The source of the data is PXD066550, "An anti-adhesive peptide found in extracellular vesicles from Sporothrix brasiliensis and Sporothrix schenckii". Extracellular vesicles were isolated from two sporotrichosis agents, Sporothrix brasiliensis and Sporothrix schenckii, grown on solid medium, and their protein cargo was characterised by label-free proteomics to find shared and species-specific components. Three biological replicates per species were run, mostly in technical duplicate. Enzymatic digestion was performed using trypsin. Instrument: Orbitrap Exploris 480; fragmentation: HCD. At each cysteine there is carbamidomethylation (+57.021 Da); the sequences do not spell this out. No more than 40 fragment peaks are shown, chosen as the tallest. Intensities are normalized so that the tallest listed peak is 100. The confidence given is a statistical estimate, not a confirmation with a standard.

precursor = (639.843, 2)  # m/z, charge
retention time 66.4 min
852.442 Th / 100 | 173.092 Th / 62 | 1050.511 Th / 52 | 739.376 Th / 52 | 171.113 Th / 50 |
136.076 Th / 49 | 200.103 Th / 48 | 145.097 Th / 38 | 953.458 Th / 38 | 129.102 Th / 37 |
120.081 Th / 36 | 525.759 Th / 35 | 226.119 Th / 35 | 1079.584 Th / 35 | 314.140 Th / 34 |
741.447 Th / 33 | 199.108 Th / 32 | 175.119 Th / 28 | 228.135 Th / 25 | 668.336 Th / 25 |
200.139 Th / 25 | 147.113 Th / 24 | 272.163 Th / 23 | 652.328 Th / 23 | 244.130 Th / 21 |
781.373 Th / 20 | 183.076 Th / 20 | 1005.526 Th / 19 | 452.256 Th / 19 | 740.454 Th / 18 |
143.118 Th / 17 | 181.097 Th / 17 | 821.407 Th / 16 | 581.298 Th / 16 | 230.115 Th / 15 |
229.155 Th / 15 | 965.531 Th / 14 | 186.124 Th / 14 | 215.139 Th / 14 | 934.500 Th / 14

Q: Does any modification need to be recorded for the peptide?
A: No modification to report.

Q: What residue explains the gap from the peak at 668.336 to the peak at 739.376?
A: With a residue mass of 71.037, alanine (A) matches the gap of 71.040.

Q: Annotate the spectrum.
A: 175.119 (y1 +R) | 581.298 (y5) | 668.336 (y6 +S) | 739.376 (y7 +A) | 852.442 (y8 +L) | 965.531 (y9 +I) | 1079.584 (y10 +N) | 200.103 (b2 +AQ) | 314.140 (b3 +N) | 183.076 (b2-NH3) | 272.163 (int(LAS)) | 136.076 (imm(Y))

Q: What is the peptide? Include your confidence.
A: AQNILASVYSGR
Confidence: firm

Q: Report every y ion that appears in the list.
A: y1, y5, y6, y7, y8, y9 and y10.

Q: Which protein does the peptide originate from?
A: DUF221 domain protein (SEUCBS140593_000922, A0ABP0ATY9, Sporothrix eucalyptigena), residues 769 to 780 (not unique: other genes encoding it, 1).